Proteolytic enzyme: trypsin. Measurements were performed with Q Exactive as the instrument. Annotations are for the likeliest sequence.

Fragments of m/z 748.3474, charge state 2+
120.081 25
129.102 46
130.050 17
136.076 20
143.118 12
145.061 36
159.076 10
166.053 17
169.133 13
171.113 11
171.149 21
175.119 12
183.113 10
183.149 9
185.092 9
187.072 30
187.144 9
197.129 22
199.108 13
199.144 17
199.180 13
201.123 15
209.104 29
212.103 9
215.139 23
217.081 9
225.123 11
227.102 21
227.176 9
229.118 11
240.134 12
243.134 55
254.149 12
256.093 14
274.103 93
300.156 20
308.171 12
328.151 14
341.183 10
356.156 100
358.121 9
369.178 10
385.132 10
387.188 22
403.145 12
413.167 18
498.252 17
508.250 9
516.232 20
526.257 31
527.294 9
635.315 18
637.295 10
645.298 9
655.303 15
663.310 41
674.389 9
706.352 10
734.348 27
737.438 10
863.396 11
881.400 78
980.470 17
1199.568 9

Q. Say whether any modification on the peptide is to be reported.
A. No.

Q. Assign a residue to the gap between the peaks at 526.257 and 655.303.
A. The spacing comes out at 129.046. That corresponds to glutamate (E), residue mass 129.043.

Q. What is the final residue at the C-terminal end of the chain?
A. The residue is glutamate (E).

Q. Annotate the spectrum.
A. 130.050 (y1-H2O); 145.061 (b2); 256.093 (b3-H2O); 274.103 (b3); 300.156 (int(GEL)); 308.171 (int(GIH)); 356.156 (y3); 369.178 (b4-H2O); 387.188 (b4); 413.167 (int(PEEG)); 508.250 (y5-H2O); 516.232 (b5); 526.257 (y5); 637.295 (y6-H2O); 655.303 (y6); 663.310 (int(PEEGIH)); 863.396 (y8-H2O); 881.400 (y8); 980.470 (y9)

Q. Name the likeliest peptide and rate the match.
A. SGELEVPEEGIHAE, 0.99

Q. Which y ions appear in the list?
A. y3, y5, y6, y8 and y9.

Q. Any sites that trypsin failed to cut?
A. Missed sites: 0.